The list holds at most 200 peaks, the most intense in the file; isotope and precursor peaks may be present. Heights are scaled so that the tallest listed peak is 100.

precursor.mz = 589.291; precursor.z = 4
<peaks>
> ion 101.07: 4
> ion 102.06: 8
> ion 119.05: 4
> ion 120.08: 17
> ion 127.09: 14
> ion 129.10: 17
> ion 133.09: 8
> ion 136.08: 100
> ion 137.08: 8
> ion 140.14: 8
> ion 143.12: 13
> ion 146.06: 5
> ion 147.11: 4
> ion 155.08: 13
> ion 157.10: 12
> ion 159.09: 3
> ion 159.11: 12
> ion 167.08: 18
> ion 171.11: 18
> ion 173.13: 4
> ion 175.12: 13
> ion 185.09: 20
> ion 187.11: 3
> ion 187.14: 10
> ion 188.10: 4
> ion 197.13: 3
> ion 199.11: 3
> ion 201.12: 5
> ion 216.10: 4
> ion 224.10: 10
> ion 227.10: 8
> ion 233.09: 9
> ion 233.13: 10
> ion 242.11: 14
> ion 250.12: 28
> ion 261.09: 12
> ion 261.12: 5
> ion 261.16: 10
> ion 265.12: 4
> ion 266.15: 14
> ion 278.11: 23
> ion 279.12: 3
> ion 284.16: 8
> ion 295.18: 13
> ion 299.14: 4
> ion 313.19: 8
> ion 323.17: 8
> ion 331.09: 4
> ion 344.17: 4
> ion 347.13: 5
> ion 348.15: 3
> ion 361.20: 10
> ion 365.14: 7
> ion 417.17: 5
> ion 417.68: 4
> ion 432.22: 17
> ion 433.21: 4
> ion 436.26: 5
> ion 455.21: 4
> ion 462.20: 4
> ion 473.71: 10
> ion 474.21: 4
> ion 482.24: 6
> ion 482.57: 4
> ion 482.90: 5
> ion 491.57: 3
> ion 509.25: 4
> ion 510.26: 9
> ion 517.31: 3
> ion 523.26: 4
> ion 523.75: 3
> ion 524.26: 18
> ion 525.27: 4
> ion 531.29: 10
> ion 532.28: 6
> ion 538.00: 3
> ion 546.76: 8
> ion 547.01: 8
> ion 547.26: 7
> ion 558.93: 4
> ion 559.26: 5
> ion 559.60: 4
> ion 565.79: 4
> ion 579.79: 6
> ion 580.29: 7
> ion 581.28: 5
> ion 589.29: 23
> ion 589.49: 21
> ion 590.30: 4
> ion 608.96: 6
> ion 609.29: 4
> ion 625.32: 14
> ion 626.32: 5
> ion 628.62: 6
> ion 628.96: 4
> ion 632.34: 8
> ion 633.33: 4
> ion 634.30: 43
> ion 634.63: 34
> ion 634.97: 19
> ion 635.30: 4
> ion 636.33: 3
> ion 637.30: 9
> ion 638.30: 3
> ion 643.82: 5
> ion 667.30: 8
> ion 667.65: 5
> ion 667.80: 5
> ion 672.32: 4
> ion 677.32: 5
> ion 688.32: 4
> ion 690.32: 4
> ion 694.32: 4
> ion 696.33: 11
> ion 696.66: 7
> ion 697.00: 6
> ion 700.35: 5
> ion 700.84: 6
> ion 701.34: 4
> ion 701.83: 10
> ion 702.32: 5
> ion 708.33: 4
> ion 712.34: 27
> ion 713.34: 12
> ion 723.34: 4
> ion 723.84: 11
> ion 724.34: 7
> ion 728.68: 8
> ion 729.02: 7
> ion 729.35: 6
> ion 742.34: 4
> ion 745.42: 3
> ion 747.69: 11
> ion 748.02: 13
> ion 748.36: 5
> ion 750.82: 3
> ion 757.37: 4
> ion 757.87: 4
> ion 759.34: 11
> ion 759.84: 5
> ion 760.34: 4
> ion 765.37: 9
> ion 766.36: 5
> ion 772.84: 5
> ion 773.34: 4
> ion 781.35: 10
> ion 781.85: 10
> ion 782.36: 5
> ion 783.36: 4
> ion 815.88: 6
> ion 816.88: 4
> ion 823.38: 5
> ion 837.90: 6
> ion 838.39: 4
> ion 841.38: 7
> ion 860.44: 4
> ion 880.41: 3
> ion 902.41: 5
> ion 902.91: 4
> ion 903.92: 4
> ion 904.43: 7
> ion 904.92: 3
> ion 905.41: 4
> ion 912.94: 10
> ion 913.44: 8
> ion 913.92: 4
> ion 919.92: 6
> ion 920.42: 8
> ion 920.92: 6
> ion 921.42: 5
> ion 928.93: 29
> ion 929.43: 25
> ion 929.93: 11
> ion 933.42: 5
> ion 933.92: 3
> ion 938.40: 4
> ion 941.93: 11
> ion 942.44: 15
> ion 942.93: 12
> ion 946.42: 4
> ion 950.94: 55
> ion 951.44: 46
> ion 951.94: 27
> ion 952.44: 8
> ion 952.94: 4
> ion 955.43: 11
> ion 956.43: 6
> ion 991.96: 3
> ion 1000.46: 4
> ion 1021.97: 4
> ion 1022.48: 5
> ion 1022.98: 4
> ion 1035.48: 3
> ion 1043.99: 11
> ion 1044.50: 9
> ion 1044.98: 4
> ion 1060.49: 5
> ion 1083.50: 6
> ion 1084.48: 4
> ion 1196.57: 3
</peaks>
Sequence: unidentified

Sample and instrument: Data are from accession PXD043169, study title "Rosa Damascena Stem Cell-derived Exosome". In terms of species, the sample is from Rosa x damascena. Proteomic profiling of exosomes derived from Rosa damascena stem cells. Exosome proteins were separated by SDS-PAGE and the gel was cut into molecular-weight fractions that were digested and analysed by LC-MS/MS. Proteolytic enzyme: trypsin. MS instrument: Q Exactive.